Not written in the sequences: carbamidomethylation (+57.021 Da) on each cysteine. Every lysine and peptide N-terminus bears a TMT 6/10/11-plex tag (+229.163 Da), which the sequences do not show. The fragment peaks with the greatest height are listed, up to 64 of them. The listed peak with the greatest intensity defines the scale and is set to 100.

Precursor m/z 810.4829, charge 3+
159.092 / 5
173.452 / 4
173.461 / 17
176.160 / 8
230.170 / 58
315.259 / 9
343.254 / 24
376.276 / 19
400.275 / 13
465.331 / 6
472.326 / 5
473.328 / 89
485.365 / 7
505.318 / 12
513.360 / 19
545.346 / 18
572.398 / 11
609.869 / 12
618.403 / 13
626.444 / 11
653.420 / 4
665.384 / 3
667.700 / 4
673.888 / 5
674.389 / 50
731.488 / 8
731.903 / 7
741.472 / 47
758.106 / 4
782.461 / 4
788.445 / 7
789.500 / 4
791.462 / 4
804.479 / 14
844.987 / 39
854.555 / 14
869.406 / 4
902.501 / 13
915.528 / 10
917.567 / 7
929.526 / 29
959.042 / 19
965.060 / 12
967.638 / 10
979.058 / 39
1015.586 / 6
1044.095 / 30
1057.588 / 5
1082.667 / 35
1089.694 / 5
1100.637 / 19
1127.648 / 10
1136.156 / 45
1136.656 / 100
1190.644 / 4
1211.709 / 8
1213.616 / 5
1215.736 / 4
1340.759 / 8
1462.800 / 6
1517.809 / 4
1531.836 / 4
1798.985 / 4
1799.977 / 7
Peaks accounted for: 473.328 = y(2) | 230.170 = whole tag | 674.389 = y(7)^2 | 741.472 = b(5) | 979.058 = b(13)^2 | 844.987 = y(10)^2 | 1082.667 = b(8) | 1044.095 = y(14)^2 | 929.526 = b(12)^2 | 343.254 = b(1) | 959.042 = y(12)^2 | 376.276 = y(1) | 513.360 = b(3) | 545.346 = y(5)^2 | 854.555 = b(6) | 804.479 = precursor-18^3 | 400.275 = b(2) | 902.501 = y(11)^2 | 609.869 = y(6)^2 | 626.444 = b(4) | 572.398 = y(3) | 967.638 = b(7) | 315.259 = a(1) | 1340.759 = b(10) | 1211.709 = b(9) | 788.445 = y(9)^2 | 485.365 = a(3) | 731.903 = y(8)^2 | 1015.586 = y(13)^2 | 465.331 = y(4)^2 | 1462.800 = y(8) | 1089.694 = y(5) | 665.384 = y(7)-18^2
Proposed peptides:
  LGILDLLDEECKVPK [0.99]
Molecular formula: C101[13C]12H192N21[15N]3O31S | Mass error: +2.0 ppm | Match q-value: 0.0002 | Protein match: Unconventional myosin-Vb (MYO5B, Q9ULV0) | Location: 504-518 | Observed mass: 2428.427 Da
Probably co-isolated: LPNVEGASESPSIWLLEK (3+, m/z 809.79): 505.318 = y(2) | 618.403 = y(3) | 653.420 = b(4) | 731.488 = y(4) | 782.461 = b(5) | 917.567 = y(5)

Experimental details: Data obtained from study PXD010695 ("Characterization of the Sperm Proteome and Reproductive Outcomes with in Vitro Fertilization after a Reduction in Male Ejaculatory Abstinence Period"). The sample comes from Homo sapiens. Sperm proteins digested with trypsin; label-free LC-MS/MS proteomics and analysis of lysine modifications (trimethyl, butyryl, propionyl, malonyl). The sample: material: sperm from semen; clinical group: normal. The digest was prepared with trypsin. Instrument: Orbitrap Fusion; fragmentation: HCD.